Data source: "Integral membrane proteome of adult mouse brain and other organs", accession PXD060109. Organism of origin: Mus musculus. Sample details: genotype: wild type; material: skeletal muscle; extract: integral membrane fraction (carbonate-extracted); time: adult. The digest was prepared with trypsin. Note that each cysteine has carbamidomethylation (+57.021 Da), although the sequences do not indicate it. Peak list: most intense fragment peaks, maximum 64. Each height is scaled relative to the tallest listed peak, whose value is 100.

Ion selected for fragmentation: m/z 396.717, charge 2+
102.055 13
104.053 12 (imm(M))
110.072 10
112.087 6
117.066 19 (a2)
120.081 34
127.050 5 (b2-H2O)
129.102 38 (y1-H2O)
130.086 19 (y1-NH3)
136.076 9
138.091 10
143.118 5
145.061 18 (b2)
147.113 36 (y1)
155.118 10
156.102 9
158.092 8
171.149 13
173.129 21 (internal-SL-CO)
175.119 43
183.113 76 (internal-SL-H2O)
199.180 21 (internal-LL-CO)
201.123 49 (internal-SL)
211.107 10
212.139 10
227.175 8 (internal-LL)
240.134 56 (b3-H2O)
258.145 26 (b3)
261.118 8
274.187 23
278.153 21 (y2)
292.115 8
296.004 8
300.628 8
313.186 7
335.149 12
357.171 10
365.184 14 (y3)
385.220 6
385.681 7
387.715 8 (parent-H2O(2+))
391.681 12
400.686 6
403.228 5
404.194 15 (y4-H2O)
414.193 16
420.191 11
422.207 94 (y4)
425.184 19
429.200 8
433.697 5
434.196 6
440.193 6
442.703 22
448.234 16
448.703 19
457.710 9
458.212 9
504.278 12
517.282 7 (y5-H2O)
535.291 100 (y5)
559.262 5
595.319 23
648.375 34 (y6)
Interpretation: GSLLGSMK (secure, 99%)
PTMs: none; Calculated mass: 791.4211 Da; Explained intensity: 58%; Backbone bonds with an ion: 6 of 7; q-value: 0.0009; From protein: Junctophilin-1 (Jph1, Q9ET80); Taxon: Mus musculus; Measured neutral mass: 791.419 Da; Order taken from the database: G1-S2